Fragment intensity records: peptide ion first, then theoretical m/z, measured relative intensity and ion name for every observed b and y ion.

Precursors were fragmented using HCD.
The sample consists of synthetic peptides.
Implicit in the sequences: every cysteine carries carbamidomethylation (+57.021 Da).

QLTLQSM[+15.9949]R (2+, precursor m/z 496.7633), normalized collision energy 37
175.119 → 43 y1
242.150 → 38 b2
322.154 → 8 y2
325.668 → 5 y5²⁺
343.198 → 19 b3
409.186 → 81 y3
537.245 → 100 y4
650.329 → 38 y5
751.377 → 57 y6
864.461 → 5 y7

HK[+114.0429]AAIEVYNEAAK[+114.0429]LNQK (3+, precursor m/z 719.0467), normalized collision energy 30
147.113 → 14 y1
275.171 → 8 y2
380.204 → 17 b2
382.706 → 19 b6²⁺
389.214 → 40 y3
408.240 → 9 y6²⁺
432.240 → 31 b7²⁺
443.759 → 10 y7²⁺
451.241 → 5 b3
502.298 → 43 y4
508.280 → 4 y8²⁺
513.772 → 10 b8²⁺
570.793 → 11 b9²⁺
744.436 → 44 y5
764.405 → 88 b6
815.473 → 67 y6
863.473 → 100 b7
886.510 → 64 y7
1015.553 → 34 y8
1026.537 → 32 b8
1129.596 → 40 y9
1140.580 → 8 b9
1292.659 → 14 y10

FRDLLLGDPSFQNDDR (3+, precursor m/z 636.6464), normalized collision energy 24
175.119 → 4 y1
290.146 → 9 y2
323.190 → 1 b5²⁺
324.141 → 2 y5²⁺
379.732 → 4 b6²⁺
397.675 → 8 y6²⁺
405.173 → 3 y3
408.242 → 1 b7²⁺
419.204 → 1 b3
465.756 → 9 b8²⁺
489.717 → 100 y8²⁺
514.282 → 3 b9²⁺
519.216 → 14 y4
532.288 → 4 b4
547.231 → 7 y9²⁺
557.798 → 5 b10²⁺
645.372 → 29 b5
647.274 → 27 y5
695.362 → 3 b12²⁺
745.368 → 3 y13²⁺
758.456 → 14 b6
794.343 → 17 y6
809.897 → 2 b14²⁺
815.477 → 9 b7
881.375 → 12 y7
930.504 → 59 b8
978.428 → 22 y8
1093.454 → 1 y9
1114.589 → 5 b10
1150.476 → 5 y10
1261.658 → 1 b11

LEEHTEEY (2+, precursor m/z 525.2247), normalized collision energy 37
182.081 → 100 y1
243.134 → 17 b2
305.645 → 2 b5²⁺
311.124 → 3 y2
370.167 → 3 b6²⁺
372.177 → 3 b3
509.235 → 20 b4
610.283 → 19 b5
678.273 → 6 y5
739.326 → 20 b6
807.316 → 3 y6
868.368 → 9 b7
936.358 → 5 y7